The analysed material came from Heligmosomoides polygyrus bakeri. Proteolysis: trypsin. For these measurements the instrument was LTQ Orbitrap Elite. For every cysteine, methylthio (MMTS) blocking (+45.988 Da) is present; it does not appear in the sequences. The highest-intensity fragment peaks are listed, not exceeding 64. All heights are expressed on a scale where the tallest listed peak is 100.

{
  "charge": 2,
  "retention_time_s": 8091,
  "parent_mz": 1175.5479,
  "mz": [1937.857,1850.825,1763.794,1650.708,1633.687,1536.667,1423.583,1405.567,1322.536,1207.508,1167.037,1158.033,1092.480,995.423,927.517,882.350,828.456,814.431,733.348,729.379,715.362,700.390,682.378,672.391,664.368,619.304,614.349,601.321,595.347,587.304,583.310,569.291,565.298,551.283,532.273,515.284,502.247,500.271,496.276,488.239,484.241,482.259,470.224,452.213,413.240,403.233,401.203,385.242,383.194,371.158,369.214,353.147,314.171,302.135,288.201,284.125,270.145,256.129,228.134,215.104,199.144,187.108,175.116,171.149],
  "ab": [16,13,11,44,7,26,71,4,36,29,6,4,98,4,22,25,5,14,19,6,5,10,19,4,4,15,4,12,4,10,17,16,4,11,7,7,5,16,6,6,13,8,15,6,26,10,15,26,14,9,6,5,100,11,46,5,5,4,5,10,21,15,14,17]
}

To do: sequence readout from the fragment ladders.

The neutral mass calculated from the precursor m/z 1175.5479 and charge 2+ is 2349.081 Da.

From the C-terminus, the y series, with water plus one proton (19.018) as its origin:
y2 288.201: +269.183 = possibly L/I + R (order not shown)
y3 403.233: +115.032 = D
y4 532.273: +129.040 = E
y5 619.304: +87.031 = S
y6 733.348: +114.044 = N
y7 882.350: +149.002 = C(+45.99)
y8 995.423: +113.073 = L/I
y9 1092.480: +97.057 = P
y10 1207.508: +115.028 = D
y11 1322.536: +115.028 = D
y12 1423.583: +101.047 = T
y13 1536.667: +113.084 = L/I
y14 1650.708: +114.041 = N
y15 1763.794: +113.086 = L/I
y16 1850.825: +87.031 = S
y17 1937.857: +87.032 = S
Beyond the last y ion, up to the whole peptide (MH+): 412.23 = a gap, not read here

For the b series, read from the N-terminus and start from a proton (1.007):
b2 199.144: +198.137 = a mass that would fit V + V
b3 314.171: +115.027 = D
b4 413.240: +99.069 = V
b5 500.271: +87.031 = S
b6 587.304: +87.033 = S
b7 700.390: +113.086 = L/I
b8 814.431: +114.041 = N
b9 927.517: +113.086 = L/I

From these steps alone: [198.137 Da]DVSSLNLTDDPLCNSED[269.183 Da]. Leu and Ile weigh the same, so both are written L.

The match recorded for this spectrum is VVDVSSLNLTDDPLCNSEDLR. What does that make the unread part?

Gap 198.137 -> VV (198.137)
Gap 269.183 -> LR (269.185)
Its calculated mass is 2349.083 Da, and the precursor gives 2349.081.

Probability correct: 0.99
Interpreted peaks:
- 314.171: b3
- 1092.480: y9
- 1423.583: y12
- 288.201: y2
- 1650.708: y14
- 1322.536: y11
- 1207.508: y10
- 1536.667: y13
- 385.242: a4
- 413.240: b4
- 882.350: y7
- 927.517: b9
- 199.144: b2
- 682.378: b7-H2O
- 733.348: y6
- 171.149: a2
- 1937.857: y17
- 500.271: b5
- 569.291: b6-H2O
- 619.304: y5
- 187.108: int. VS
- 401.203: int. VDVS
- 814.431: b8
- 1850.825: y16
- 1763.794: y15
- 302.135: int. DVS
- 215.104: int. VD
- 403.233: y3
- 700.390: b7
- 587.304: b6
- 482.259: b5-H2O
- 1633.687: y14-NH3
- 532.273: y4
- 1167.037: p-NH3^2+
- 228.134: int. LN
- 284.125: int. DVS-H2O
- 1405.567: y12-H2O
- 995.423: y8
- 672.391: a7